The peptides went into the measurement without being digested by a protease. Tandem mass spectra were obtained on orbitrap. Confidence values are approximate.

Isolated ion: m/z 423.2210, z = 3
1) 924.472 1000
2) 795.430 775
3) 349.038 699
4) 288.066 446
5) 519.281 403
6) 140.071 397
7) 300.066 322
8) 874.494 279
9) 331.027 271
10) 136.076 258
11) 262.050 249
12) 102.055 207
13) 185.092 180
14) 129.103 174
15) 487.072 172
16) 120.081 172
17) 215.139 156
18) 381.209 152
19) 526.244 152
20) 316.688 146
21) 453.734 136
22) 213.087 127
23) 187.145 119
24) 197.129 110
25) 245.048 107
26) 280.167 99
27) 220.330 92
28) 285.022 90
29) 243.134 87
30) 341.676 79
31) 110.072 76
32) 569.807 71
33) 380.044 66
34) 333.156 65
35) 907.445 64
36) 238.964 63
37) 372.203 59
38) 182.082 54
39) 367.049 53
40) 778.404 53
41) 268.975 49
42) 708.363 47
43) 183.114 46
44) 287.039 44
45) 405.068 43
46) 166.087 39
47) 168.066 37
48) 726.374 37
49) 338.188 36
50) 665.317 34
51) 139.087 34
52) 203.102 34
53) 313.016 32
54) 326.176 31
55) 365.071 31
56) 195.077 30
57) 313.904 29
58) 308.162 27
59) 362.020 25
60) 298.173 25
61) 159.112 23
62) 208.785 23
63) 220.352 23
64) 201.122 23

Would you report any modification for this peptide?
No, none.

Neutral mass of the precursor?
The m/z less the proton mass (1.00728), all multiplied by 3, is 1266.641 Da.

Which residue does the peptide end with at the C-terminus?
Tyrosine, written Y.

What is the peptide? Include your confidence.
ETLELRGMRY
Match confidence: high

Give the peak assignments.
y7 924.472, y6 795.430, y8^2+ 519.281, Imm-Y 136.076, a1 102.055, y4 526.244, y7-H2O^2+ 453.734, b2-H2O 213.087, y5^2+ 341.676, y9^2+ 569.807, y7-NH3 907.445, y1 182.082, y6-NH3 778.404, y5-NH3 665.317, a2 203.102

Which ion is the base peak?
The ion observed at m/z 924.472 is y7. It represents the last 7 residues (ELRGMRY), charge 1+.